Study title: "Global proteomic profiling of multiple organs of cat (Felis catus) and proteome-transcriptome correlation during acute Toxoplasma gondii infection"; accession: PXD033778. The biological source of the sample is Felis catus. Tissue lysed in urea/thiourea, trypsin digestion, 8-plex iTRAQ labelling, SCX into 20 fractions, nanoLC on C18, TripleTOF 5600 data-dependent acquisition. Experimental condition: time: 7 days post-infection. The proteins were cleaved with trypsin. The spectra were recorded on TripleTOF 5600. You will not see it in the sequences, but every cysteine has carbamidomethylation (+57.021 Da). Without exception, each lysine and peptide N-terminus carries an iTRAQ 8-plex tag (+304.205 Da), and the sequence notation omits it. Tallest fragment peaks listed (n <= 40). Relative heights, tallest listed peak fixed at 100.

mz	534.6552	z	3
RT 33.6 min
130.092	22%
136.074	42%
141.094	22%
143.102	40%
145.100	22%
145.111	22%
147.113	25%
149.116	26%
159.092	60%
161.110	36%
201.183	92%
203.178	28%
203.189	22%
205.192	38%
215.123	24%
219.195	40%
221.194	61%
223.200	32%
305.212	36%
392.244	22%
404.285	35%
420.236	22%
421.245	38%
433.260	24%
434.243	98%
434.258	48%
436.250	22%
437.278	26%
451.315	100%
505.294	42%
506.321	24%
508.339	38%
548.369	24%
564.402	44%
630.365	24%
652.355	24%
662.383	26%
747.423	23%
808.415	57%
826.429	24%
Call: EAFSSVIIK
Reliability: 0.99
Other candidates: none close
Formula: C60[13C]14H124N16[15N]2O20
Calculated monoisotopic mass: 1600.9650 Da
Precursor mass error: -13.2 ppm
Bonds covered: 6 of 8
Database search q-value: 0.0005
Precursor neutral mass: 1600.944 Da
Order not shown by the fragments: V6-I7
Fragment assignments:
whole tag	305.212
b(1)	434.258
y(1)	451.315
b(2)	505.294
y(2)	564.402
b(3)	652.355
b(5)-H2O	808.415
b(5)	826.429